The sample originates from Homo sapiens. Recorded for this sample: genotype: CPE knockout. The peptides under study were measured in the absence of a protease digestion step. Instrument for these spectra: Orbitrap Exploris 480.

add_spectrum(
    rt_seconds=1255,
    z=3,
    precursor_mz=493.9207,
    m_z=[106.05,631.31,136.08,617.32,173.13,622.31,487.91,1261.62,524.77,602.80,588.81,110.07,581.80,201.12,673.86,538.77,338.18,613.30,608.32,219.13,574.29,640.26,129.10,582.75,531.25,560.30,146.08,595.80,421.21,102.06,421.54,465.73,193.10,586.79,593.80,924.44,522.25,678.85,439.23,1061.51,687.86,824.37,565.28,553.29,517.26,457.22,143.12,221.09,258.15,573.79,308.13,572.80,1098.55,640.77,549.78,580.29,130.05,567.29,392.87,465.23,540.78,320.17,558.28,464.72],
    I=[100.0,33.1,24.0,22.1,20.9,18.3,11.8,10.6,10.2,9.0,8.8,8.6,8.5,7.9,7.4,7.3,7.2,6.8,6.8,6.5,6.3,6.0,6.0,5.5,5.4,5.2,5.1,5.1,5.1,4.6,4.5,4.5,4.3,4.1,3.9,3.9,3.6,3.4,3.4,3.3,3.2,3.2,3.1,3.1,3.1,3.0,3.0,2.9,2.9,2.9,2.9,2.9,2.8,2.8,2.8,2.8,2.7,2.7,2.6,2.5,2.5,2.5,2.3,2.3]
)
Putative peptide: SIHTKTTSGYAGGLS (very strong)
PTMs: none
Elemental formula: C63H102N18O23
Calculated mass: 1478.7365 Da
Mass error: +2.5 ppm
Share of listed intensity explained: 61%
Bond coverage: 8 of 14
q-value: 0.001
Protein: Keratin, type II cytoskeletal 8 (KRT8, P05787)
Protein positions: 410-424
Observed mass: 1478.740 Da
Stretches of unproven order: S1-I2, K5-Y10
Assigned peaks: y1 106.05 | y2 219.13 | b2 201.12 | b3 338.18 | b4 439.23 | b10^2 538.77 | b11^2 574.29 | b12^2 602.80 | b13 1261.62 | b13^2 631.31 | b14^2 687.86 | y3-18 258.15 | b3-18 320.17 | b11-18^2 565.28 | b12-18^2 593.80 | b13-18^2 622.31 | b14-18^2 678.85 | a2 173.13 | precursor-18^3 487.91 | internal GY-28 193.10 | internal GY 221.09 | internal SGY 308.13 | imm(H) 110.07 | imm(Y) 136.08